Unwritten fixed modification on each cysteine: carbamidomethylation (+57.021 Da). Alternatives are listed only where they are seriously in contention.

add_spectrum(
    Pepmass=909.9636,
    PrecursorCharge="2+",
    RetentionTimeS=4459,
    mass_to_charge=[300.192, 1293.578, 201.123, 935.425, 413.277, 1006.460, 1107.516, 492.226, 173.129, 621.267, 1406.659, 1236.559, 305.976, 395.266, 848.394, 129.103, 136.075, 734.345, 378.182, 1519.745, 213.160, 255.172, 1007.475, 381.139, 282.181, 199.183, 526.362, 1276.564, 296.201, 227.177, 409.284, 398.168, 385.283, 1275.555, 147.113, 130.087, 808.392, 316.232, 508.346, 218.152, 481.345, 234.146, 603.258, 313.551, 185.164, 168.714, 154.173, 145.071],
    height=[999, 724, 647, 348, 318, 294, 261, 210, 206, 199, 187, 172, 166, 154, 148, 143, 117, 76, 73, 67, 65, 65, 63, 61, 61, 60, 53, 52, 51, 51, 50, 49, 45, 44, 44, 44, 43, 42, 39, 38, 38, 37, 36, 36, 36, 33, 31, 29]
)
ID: SLVLLGETASNIENCAK
Estimated probability: 0.99
Modifications: only the fixed ones
Formula: C76H131N21O28S
Calculated mass: 1817.9193 Da
Bonds covered: 15 of 16
From protein: UDP-N-acetylmuramoylalanine--D-glutamate ligase (murD, Q182Y7)
Neutral mass: 1817.913 Da
Explained peaks:
129.103 → y1-H2O+
130.087 → y1-NH3+
147.113 → y1+
173.129 → a2+
185.164 → int(LV-CO)
199.183 → int(LL-CO)
201.123 → b2+
213.160 → int(LV)
218.152 → y2+
227.177 → int(LL)
282.181 → b3-H2O+
300.192 → b3+
378.182 → y3+
385.283 → a4+
395.266 → b4-H2O+
413.277 → b4+
492.226 → y4+
508.346 → b5-H2O+
526.362 → b5+
603.258 → y5-H2O+
621.267 → y5+
734.345 → y6+
848.394 → y7+
935.425 → y8+
1006.460 → y9+
1107.516 → y10+
1236.559 → y11+
1275.555 → y12-H2O+
1276.564 → y12-NH3+
1293.578 → y12+
1406.659 → y13+
1519.745 → y14+

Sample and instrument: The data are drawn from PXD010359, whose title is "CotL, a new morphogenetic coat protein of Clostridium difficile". Source organism: Clostridioides difficile 630. Recorded for this sample: strain: 630; material: spores; extract: total spore proteins, urea 8 M. The proteins underwent trypsin digestion. Acquisition: HCD on Q Exactive HF.